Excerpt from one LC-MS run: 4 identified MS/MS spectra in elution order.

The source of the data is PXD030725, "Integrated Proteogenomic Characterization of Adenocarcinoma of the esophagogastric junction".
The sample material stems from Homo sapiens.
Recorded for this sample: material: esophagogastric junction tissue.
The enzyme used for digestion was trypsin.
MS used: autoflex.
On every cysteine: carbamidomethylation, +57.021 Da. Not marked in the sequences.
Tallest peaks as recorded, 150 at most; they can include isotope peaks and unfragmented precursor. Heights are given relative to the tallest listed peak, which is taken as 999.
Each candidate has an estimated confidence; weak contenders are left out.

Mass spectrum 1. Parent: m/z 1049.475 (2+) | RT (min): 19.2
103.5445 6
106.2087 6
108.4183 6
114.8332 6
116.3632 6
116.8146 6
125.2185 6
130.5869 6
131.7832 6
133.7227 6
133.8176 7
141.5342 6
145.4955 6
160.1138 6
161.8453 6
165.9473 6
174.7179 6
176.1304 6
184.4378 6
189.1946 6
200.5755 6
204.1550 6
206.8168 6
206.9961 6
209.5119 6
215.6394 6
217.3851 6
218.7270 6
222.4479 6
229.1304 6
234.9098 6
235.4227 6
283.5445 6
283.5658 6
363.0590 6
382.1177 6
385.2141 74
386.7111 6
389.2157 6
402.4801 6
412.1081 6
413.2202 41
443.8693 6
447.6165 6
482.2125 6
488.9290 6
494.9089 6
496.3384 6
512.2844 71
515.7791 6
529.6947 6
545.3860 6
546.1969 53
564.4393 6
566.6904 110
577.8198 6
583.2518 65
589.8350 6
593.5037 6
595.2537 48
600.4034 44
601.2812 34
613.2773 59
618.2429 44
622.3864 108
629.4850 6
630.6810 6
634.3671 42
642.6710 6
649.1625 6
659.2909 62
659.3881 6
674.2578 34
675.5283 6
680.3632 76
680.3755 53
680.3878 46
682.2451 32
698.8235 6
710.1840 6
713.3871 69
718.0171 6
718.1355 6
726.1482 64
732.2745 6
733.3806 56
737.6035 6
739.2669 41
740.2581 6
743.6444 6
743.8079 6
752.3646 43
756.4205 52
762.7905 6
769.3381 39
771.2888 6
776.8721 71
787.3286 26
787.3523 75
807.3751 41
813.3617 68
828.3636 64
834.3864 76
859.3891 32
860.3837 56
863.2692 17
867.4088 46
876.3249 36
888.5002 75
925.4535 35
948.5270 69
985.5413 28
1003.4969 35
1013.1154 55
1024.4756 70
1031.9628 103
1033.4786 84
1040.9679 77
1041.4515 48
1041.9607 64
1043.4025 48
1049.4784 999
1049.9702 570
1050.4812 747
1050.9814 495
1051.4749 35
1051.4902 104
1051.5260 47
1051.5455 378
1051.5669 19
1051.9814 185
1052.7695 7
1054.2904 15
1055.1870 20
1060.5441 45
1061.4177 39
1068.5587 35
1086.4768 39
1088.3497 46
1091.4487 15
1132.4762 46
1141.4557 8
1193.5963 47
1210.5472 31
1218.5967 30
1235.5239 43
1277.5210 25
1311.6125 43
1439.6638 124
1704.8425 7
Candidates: {"GETEELQANACTNPAVHEK": "highly likely, 90%"}
Bonds covered: 6 of 18
Protein: Ubiquinone biosynthesis O-methyltransferase, mitochondrial (COQ3, Q9NZJ6)
Residues: 348-366
Order not fixed by the main ion series: G1-E5, A8-N13, P14-A15, H17-K19
Peak annotations: y3 at 413.2202; y4 at 512.2844; y6 at 680.3755; y12 at 1311.6125; y13 at 1439.6638; y14++ at 776.8721; b5 at 546.1969; b6 at 659.2909; b7 at 787.3523; b7-H2O at 769.3381; p-NH3++ at 1040.9679; p++ at 1049.4784

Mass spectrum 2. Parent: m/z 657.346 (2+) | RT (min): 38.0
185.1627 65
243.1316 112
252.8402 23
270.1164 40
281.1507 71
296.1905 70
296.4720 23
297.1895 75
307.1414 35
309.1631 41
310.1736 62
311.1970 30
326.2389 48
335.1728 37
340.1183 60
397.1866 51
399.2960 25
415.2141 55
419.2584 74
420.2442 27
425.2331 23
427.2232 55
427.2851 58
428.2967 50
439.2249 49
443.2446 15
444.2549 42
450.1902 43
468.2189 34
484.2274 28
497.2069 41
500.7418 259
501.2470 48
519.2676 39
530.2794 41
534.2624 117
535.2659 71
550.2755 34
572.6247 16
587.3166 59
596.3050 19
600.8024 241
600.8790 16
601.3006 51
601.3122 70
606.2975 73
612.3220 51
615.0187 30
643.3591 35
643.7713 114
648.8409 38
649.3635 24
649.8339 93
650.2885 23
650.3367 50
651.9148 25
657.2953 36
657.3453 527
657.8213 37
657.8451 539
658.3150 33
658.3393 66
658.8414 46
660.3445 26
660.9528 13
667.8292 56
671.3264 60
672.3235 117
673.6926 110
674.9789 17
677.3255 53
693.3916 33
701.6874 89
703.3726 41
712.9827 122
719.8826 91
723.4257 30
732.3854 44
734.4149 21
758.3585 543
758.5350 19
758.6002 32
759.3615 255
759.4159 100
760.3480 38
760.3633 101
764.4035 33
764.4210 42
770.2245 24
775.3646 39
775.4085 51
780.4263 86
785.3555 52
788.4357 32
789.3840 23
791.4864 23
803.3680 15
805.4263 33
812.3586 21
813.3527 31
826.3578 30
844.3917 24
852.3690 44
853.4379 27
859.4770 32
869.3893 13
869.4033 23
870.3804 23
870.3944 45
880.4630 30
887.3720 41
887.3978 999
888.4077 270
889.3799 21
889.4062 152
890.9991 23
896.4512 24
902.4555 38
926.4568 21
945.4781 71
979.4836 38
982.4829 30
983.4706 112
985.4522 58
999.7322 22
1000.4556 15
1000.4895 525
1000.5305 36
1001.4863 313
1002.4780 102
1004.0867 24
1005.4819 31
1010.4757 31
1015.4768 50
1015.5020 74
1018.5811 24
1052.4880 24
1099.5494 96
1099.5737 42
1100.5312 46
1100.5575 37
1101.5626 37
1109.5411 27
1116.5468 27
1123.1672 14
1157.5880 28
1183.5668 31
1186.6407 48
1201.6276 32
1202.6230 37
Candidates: {"LTVLESHDMLR": "almost certain, 99%"}
Bonds covered: 7 of 10
Protein: Ubiquitin-protein ligase E3B (UBE3B, Q7Z3V4)
Residues: 275-285
Order not fixed by the main ion series: D8-R11
Peak annotations: y4 at 534.2624; y5 at 671.3264; y6 at 758.3585; y7 at 887.3978; y8 at 1000.4895; y8++ at 500.7418; y9 at 1099.5494; y9++ at 550.2755; y10++ at 600.8024; b4 at 427.2851; b6 at 643.3591; b7 at 780.4263; y7-H2O at 869.3893; y7-NH3 at 870.3944; y8-H2O at 982.4829; y8-NH3 at 983.4706; y10-NH3 at 1183.5668; b3-H2O at 296.1905; b8-H2O++ at 439.2249; a4 at 399.2960; p-NH3++ at 648.8409; p++ at 657.3453; internal LE at 243.1316; internal TVLE at 443.2446; y8++ isotope at 501.2470; y4 isotope at 535.2659; y10++ isotope at 601.3006; p++ isotope at 657.8451; y6 isotope at 759.3615; y6 2nd isotope at 760.3633; y7 isotope at 888.4077; y7 2nd isotope at 889.4062; y8 isotope at 1001.4863; y9 isotope at 1100.5575; y9 2nd isotope at 1101.5626

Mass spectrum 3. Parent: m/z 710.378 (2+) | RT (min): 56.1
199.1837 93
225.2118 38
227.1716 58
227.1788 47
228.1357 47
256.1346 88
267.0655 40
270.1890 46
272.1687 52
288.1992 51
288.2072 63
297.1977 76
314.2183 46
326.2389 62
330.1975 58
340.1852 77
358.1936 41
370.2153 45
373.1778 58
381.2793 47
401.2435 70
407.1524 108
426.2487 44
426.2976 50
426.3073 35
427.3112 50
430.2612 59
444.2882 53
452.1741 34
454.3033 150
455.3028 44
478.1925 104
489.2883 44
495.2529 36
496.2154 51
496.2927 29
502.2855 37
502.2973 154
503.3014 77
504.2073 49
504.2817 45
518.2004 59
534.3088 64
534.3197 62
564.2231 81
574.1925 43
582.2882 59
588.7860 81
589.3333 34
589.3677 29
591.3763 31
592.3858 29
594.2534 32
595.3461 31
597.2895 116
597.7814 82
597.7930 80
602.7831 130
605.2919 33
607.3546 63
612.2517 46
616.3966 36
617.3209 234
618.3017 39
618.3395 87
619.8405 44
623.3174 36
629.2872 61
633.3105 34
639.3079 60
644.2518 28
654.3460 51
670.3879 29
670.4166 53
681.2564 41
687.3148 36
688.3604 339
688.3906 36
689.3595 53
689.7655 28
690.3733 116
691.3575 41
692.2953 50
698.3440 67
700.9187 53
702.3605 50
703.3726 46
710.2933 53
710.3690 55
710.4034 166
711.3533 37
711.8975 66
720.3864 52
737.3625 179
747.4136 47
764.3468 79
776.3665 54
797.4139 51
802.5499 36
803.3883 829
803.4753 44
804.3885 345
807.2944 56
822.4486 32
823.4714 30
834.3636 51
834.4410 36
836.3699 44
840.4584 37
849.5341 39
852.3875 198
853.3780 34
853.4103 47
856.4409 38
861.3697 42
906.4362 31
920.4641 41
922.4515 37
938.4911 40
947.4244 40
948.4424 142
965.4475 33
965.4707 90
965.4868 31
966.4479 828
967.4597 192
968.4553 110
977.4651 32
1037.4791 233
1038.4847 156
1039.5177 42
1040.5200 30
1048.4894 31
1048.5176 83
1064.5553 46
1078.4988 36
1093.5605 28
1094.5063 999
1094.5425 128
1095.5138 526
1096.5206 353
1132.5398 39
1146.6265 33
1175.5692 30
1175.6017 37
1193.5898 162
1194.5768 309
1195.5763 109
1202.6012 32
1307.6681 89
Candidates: {"LLVGAYDADVDIR": "almost certain, 99%"}
Bonds covered: 9 of 12
Protein: Ankyrin repeat domain-containing protein SOWAHC (SOWAHC, Q53LP3)
Residues: 359-371
Order not fixed by the main ion series: V10-D11, I12-R13
Peak annotations: y2 at 288.1992; y4 at 502.2973; y5 at 617.3209; y6 at 688.3604; y7 at 803.3883; y8 at 966.4479; y9 at 1037.4791; y10 at 1094.5063; y11 at 1193.5898; y11++ at 597.2895; b2 at 227.1788; b3 at 326.2389; b5 at 454.3033; b11 at 1132.5398; y2-H2O at 270.1890; y8-H2O at 948.4424; y11-H2O at 1175.5692; y11-NH3++ at 588.7860; a2 at 199.1837; a5 at 426.3073; p++ at 710.3690; internal GAYD at 407.1524; b5 isotope at 455.3028; y4 isotope at 503.3014; y11++ isotope at 597.7930; y6 isotope at 689.3595; y7 isotope at 804.3885; y8 isotope at 967.4597; y8 2nd isotope at 968.4553; y9 isotope at 1038.4847; y10 isotope at 1095.5138; y10 2nd isotope at 1096.5206

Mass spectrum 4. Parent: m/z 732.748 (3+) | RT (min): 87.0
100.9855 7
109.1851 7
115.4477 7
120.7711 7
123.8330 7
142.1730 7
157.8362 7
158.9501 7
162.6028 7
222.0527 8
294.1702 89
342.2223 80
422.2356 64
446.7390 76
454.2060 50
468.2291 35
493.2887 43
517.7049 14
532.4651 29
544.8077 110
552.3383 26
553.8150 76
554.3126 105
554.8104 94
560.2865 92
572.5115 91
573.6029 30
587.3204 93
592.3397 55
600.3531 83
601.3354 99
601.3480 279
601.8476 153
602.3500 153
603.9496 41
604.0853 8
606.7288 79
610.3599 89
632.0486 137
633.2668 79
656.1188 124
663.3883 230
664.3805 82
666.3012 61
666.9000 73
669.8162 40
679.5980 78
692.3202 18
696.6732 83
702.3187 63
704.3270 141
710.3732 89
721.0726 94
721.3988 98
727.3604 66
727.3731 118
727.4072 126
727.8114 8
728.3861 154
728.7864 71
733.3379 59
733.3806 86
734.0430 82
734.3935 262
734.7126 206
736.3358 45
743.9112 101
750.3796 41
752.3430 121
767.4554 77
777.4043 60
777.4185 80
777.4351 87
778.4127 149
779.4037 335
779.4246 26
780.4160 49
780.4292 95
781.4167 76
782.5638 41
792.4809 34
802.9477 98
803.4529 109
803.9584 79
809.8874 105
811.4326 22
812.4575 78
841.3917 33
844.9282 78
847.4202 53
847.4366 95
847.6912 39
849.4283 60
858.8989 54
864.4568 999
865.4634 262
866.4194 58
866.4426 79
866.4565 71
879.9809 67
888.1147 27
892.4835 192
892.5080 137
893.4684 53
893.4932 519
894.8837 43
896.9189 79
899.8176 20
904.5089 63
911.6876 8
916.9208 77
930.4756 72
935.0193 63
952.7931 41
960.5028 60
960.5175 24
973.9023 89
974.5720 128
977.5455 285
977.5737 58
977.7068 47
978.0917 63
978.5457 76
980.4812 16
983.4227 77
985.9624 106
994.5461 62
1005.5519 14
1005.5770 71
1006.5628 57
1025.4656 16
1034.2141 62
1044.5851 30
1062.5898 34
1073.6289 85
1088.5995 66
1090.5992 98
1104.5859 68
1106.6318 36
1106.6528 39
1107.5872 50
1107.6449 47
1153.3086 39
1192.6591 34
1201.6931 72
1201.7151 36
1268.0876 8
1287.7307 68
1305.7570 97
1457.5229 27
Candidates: {"NVVHSEIIITLLSNAVAQFK": "almost certain, 99%"}
Bonds covered: 10 of 19
Protein: Trafficking protein particle complex subunit 11 (TRAPPC11, Q7Z392)
Residues: 425-444
Order not fixed by the main ion series: N1-I7, V16-A17, Q18-K20
Peak annotations: y3 at 422.2356; y5 at 592.3397; y6 at 663.3883; y7 at 777.4185; y8 at 864.4568; y9 at 977.5455; b7 at 779.4037; b8 at 892.4835; b8++ at 446.7390; b9 at 1005.5770; b10 at 1106.6318; b10++ at 553.8150; b11++ at 610.3599; b12++ at 666.9000; b15++ at 802.9477; y8-NH3 at 847.4366; y9-NH3 at 960.5028; y12-NH3 at 1287.7307; b10-H2O at 1088.5995; b10-H2O++ at 544.8077; b11-H2O at 1201.6931; b11-H2O++ at 601.3480; a9 at 977.5737; b10++ isotope at 554.3126; b10++ 2nd isotope at 554.8104; b11-H2O++ isotope at 601.8476; b11-H2O++ 2nd isotope at 602.3500; b15++ isotope at 803.4529; b15++ 2nd isotope at 803.9584; y8 isotope at 865.4634; b10 isotope at 1107.6449